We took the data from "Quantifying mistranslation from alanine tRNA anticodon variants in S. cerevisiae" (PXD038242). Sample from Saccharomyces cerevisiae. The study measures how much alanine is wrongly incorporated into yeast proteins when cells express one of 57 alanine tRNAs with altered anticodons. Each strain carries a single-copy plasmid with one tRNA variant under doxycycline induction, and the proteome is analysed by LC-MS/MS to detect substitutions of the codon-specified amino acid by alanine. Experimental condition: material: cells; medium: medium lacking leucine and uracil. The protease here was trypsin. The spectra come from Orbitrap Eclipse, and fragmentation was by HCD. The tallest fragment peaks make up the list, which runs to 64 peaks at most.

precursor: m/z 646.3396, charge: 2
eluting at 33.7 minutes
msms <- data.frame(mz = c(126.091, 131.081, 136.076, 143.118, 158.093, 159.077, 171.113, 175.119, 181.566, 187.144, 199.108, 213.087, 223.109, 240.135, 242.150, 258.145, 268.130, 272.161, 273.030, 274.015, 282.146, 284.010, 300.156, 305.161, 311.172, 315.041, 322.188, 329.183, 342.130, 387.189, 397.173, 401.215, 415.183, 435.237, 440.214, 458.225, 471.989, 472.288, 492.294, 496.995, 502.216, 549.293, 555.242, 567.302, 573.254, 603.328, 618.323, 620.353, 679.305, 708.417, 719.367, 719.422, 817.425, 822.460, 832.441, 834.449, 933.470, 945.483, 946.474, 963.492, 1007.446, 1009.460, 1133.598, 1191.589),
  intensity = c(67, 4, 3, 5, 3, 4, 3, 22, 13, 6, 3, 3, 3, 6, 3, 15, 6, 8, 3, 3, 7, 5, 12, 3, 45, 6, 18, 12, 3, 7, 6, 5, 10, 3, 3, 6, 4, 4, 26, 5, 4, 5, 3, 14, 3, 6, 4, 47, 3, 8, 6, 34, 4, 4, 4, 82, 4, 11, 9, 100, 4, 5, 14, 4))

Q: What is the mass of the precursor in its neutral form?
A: Applying (m/z − 1.00728) × 2 yields 1290.665 Da.

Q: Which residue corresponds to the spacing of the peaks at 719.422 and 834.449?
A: A gap of 115.027 fits aspartate (D), residue mass 115.027.

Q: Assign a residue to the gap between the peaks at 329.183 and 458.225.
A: The interval measures 129.042 and matches glutamate (E), residue mass 129.043.

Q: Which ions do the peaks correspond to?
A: 126.09 is immonium K(ac)-NH3, 131.08 is a_2, 143.12 is immonium K(ac), 158.09 is y_1-NH3, 159.08 is b_2, 175.12 is y_1, 240.14 is int(SK[+42.0106]-H2O), 258.15 is int(SK[+42.0106]), 272.16 is int(K[+42.0106]E-CO), 282.15 is int(K[+42.0106]E-H2O), 300.16 is int(K[+42.0106]E), 305.16 is y_2-NH3, 311.17 is b_3-H2O, 322.19 is y_2, 329.18 is b_3, 387.19 is int(SK[+42.0106]E), 397.17 is int(K[+42.0106]ED-H2O), 415.18 is int(K[+42.0106]ED), 440.21 is b_4-H2O, 458.23 is b_4, 492.29 is y_3, 502.22 is int(SK[+42.0106]ED), 555.24 is b_5-H2O, 567.30 is y_8(2+), 573.25 is b_5, 603.33 is y_4-NH3, 620.35 is y_4, 719.42 is y_5, 817.43 is y_6-NH3, 834.45 is y_6, 945.48 is y_7-H2O, 946.47 is y_7-NH3, 963.49 is y_7, 1133.60 is y_8

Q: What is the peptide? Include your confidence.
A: ASK[+42.0106]EDVQK[+42.0106]FR, 0.90